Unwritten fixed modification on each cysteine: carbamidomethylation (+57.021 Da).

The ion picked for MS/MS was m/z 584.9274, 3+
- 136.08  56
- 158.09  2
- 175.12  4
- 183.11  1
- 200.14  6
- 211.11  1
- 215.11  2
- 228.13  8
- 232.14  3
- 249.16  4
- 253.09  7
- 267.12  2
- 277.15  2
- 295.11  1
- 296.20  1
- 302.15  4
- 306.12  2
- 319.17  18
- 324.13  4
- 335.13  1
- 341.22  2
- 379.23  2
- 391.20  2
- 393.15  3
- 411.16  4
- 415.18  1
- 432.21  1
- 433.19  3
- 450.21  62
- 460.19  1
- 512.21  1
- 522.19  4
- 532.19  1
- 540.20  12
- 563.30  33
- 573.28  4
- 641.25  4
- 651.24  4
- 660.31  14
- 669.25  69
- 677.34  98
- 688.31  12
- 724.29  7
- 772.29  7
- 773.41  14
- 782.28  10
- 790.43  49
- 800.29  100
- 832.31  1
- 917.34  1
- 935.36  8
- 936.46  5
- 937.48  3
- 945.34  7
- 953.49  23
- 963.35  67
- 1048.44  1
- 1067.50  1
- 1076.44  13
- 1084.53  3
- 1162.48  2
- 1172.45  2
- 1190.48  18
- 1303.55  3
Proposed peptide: HDASEEMYLNIMSGR
Reliability: very strong
Close rivals: none in contention
Modified residues: none; Calculated mass: 1751.7607 Da; Precursor error: -0.2 ppm; Bonds covered: 13 of 14; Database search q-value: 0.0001; Measured neutral mass: 1751.760 Da
Annotation:
- y(1) +R, 175.12
- y(2) +G, 232.14
- y(3) +S, 319.17
- y(4) +M, 450.21
- y(5) +I, 563.30
- y(6) +N, 677.34
- y(7) +L, 790.43
- y(8) +Y, 953.49
- y(9) +M, 1084.53
- b(2) +HD, 253.09
- b(3) +A, 324.13
- b(4) +S, 411.16
- b(5) +E, 540.20
- b(6) +E, 669.25
- b(6)^2, 335.13
- b(7) +M, 800.29
- b(8) +Y, 963.35
- b(9) +L, 1076.44
- b(10) +N, 1190.48
- b(11) +I, 1303.55
- y(1)-17, 158.09
- y(2)-17, 215.11
- y(3)-17, 302.15
- y(4)-18, 432.21
- y(4)-17, 433.19
- y(6)-17, 660.31
- y(8)-17, 936.46
- y(9)-17, 1067.50
- b(3)-18, 306.12
- b(4)-18, 393.15
- b(5)-18, 522.19
- b(6)-18, 651.24
- b(7)-18, 782.28
- b(8)-18, 945.34
- a(5), 512.21
- a(6), 641.25
- a(7), 772.29
- a(8), 935.36
- a(9), 1048.44
- a(10), 1162.48
- int LN-28, 200.14
- int LN, 228.13
- int YL-28, 249.16
- int MY-28, 267.12
- int YL, 277.15
- int MY, 295.11
- int LNI, 341.22
- int YLN, 391.20
- imm. Y, 136.08

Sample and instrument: The study's record names Spodoptera frugiperda and Trichoplusia ni. Recorded for this sample: strain: High Five; material: cells; extract: tryptic peptides, high pH reversed-phase prefractionated; method: MaxQuant Andromeda peak list, HCD FTMS. The peptides result from digestion with trypsin. Fragment m/z values are singly charged equivalents where a charge could be assigned, and as recorded otherwise.